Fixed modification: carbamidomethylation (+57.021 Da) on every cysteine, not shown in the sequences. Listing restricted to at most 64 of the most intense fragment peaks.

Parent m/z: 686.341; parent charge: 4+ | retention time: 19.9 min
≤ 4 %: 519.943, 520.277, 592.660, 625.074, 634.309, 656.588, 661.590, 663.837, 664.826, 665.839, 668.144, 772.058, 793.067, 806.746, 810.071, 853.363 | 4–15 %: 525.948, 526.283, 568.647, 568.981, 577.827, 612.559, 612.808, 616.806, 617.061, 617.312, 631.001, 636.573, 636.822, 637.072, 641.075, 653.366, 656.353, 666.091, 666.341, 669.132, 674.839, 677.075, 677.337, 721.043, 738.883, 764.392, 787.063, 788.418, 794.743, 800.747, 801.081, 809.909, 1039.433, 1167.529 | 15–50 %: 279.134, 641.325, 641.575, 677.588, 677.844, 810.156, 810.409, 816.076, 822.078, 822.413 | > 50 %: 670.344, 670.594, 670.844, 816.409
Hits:
1. SGRETISRVTGGM[+15.9949]KVKADRDESSPY (fairly confident)
Modified residues: oxidation on M13
Molecular formula: C112H188N36O42S
Share of listed intensity explained: 50%
Cleavages seen: 8 of 24
From protein: Small ribosomal subunit protein uS11 (RPS14, P46295)
Organism: Chlamydomonas reinhardtii
Observed mass: 2741.335 Da
Stretches of unproven order: S1-M13, A17-D18, R19-D20, E21-S22, P24-Y25
Assigned peaks:
- y(2), 279.134
- y(7), 853.363
- y(9), 1039.433
- y(10), 1167.529
- b(13)++, 674.839
- b(14)++, 738.883
- b(15)++, 788.418
- b(15)+++, 525.948
- b(16)+++, 568.647
- b(20)+++, 721.043
- b(22)+++, 793.067
- b(23)+++, 822.078
- p-CH4SO++++, 670.344
- b(15)+++ iso1, 526.283
- b(16)+++ iso1, 568.981
- p-CH4SO++++ iso1, 670.594
- p-CH4SO++++ iso2, 670.844
- b(23)+++ iso1, 822.413

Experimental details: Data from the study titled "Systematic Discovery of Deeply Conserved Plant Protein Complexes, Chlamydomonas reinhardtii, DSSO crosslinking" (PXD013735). The sample was taken from Chlamydomonas reinhardtii. Sample conditions: run type: fraction series; strain: UTEX 90; material: whole-cell native extract; treatment: DSSO crosslinking (0.5 mM, 1 hour); extract: size exclusion chromatography fraction of native extract; fraction: SEC fraction 15. Digest: chymotrypsin. MS/MS on Orbitrap Fusion Lumos, fragmentation by CID.